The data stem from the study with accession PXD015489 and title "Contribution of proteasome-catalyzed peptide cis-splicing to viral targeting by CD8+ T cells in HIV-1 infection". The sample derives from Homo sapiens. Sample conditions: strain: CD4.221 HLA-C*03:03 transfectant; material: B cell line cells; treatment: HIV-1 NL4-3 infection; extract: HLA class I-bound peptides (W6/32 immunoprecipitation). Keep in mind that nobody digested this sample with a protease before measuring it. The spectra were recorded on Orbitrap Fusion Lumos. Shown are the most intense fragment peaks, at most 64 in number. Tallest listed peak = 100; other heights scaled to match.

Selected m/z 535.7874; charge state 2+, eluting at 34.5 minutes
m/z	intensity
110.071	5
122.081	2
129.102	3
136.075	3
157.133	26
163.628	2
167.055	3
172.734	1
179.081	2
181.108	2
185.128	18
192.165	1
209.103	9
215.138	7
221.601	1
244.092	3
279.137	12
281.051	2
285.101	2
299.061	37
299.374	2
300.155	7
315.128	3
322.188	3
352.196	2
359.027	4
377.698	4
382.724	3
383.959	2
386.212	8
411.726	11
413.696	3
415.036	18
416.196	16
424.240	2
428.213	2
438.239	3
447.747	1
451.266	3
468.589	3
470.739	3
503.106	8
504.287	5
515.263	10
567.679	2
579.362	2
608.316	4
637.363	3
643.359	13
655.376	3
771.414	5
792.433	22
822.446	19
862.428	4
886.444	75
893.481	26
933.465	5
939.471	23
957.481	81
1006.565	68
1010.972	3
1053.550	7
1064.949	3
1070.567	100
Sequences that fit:
- LADQKVHM(+15.99)L - high, 99%
PTMs: oxidation on M8
Molecular formula: C46H79N13O14S
Bond coverage: 8 of 8
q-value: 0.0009
Source protein: DNA cross-link repair 1A protein (DCLRE1A, Q6PJP8)
Residues: 827-835
Protein's organism: Homo sapiens
Measured neutral mass: 1069.560 Da
Order not fixed by the main ion series: none
Identified fragments:
279.137,y2 +M(+15.99)L
416.196,y3 +H
515.263,y4 +V
643.359,y5 +K
771.414,y6 +Q
386.212,y6 2+
886.444,y7 +D
957.481,y8 +A
185.128,b2 +LA
300.155,b3 +D
428.213,b4 +Q
655.376,b6 +KV
792.433,b7 +H
939.471,b8 +M(+15.99)
215.138,y2-CH4SO
352.196,y3-CH4SO
451.266,y4-CH4SO
579.362,y5-CH4SO
377.698,y6-NH3 2+
822.446,y7-CH4SO
893.481,y8-CH4SO
637.363,b6-H2O
157.133,a2
1070.567,parent
244.092,internal-DQ
285.101,internal-HM(+15.99)
315.128,internal-ADQ
110.071,immonium H